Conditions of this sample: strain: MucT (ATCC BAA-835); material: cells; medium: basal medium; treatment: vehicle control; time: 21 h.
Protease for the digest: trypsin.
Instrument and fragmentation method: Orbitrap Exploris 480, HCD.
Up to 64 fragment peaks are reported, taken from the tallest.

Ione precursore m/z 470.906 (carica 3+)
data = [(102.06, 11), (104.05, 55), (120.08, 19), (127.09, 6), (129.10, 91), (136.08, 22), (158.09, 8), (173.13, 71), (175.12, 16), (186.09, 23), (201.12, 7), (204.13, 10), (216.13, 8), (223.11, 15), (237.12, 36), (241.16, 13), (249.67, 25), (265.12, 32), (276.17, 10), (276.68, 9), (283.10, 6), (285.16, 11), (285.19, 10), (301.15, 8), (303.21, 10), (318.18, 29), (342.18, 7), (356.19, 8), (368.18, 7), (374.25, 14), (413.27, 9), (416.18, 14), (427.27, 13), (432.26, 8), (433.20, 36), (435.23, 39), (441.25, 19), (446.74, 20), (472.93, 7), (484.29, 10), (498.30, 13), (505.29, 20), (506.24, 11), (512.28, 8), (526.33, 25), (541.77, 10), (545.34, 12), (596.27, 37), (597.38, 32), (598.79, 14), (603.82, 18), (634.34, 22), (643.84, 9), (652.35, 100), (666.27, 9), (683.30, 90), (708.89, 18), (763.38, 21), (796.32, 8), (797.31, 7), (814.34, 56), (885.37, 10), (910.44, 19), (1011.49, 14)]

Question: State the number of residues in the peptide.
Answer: Residue count: 13.

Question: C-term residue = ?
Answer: K, that is, lysine.

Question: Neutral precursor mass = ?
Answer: 1409.696 Da, where the mass equals 3 times (m/z − 1.00728).

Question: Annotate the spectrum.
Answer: imm M (104.05) | y1-H2O (129.10) | imm Y (136.08) | y2 (204.13) | internal GQV (285.16) | y3-NH3 (301.15) | y3 (318.18) | internal GQVA (356.19) | y4-NH3 (416.18) | b4 (427.27) | y4 (433.20) | b5 (526.33) | y5 (596.27) | b6 (597.38) | y6-NH3 (666.27) | y6 (683.30) | y7-H2O (796.32) | y7-NH3 (797.31) | y7 (814.34) | y8 (885.37)

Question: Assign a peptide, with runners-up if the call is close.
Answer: IKGQVAMSYDNGK - firm

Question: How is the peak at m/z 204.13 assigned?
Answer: The peak at m/z 204.13 is y2: the last 2 residues (GK), charge 1+.

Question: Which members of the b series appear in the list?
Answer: b4, b5 and b6.